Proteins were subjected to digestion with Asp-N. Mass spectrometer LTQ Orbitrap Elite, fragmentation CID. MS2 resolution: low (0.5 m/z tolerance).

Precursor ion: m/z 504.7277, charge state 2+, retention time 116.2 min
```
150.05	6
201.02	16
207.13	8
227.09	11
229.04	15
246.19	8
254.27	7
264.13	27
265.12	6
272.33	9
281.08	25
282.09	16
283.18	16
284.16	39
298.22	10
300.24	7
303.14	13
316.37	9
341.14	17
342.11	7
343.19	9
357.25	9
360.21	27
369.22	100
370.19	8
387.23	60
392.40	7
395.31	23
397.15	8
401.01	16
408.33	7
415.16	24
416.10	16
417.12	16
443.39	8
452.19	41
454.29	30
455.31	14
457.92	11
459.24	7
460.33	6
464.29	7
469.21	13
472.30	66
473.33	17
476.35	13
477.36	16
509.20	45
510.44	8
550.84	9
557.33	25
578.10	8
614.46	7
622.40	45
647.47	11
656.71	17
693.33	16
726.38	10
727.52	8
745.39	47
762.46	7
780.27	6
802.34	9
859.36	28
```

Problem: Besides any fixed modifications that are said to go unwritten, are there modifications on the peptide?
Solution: No, there is none to report.

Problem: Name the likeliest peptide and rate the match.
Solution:
1. DLSALGGMGGM 99%

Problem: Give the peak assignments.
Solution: {"150.05": "y(1)", "207.13": "y(2)", "229.04": "b(2)", "264.13": "y(3)", "298.22": "b(3)-H2O", "369.22": "b(4)-H2O", "387.23": "b(4)", "395.31": "y(4)", "452.19": "y(5)", "509.20": "y(6)", "557.33": "b(6)", "614.46": "b(7)", "622.40": "y(7)", "693.33": "y(8)", "745.39": "b(8)", "762.46": "y(9)-H2O", "780.27": "y(9)", "802.34": "b(9)", "859.36": "b(10)"}

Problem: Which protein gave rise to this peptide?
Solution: Protein wos2 (wos2, Q11118), residues 139 to 149.

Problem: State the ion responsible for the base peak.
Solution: It is b(4)-H2O at m/z 369.22: the first 4 residues (DLSA), charge 1+ after loss of water.

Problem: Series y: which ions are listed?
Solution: y1, y2, y3, y4, y5, y6, y7, y8 and y9.

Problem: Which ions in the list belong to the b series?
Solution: b2, b4, b6, b7, b8, b9 and b10.